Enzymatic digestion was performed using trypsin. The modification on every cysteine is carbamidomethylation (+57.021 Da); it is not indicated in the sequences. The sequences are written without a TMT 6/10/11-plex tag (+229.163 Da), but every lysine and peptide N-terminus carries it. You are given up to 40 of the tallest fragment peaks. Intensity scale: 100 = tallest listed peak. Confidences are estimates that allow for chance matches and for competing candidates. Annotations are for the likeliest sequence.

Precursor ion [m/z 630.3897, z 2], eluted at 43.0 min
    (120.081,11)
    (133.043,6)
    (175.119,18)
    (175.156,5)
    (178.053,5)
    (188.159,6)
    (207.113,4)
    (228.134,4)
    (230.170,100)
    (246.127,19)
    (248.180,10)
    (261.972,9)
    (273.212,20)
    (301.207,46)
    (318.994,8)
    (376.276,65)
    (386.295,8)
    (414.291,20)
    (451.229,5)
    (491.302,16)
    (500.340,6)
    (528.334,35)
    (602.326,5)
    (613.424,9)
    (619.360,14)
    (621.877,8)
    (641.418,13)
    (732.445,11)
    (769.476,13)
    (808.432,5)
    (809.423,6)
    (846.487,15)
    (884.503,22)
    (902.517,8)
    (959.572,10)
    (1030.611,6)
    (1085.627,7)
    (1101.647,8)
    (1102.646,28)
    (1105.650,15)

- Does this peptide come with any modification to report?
  No, there is none to report.

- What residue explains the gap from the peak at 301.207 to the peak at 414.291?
  The gap comes to 113.084. The residue that fits is leucine or isoleucine (L/I), residue mass 113.084.

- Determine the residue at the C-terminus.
  Lysine, symbol K.

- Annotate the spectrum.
  376.28,y1 +K
491.30,y2 +D
619.36,y3 +Q
732.45,y4 +L
846.49,y5 +N
959.57,y6 +L
301.21,b1 +A
414.29,b2 +L
528.33,b3 +N
641.42,b4 +L
769.48,b5 +Q
884.50,b6 +D
273.21,a1
386.30,a2
500.34,a3
613.42,a4
621.88,precursor-17(2+)
228.13,internal LN
230.17,tag ion

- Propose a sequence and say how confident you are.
  ALNLQDK, very high, 99%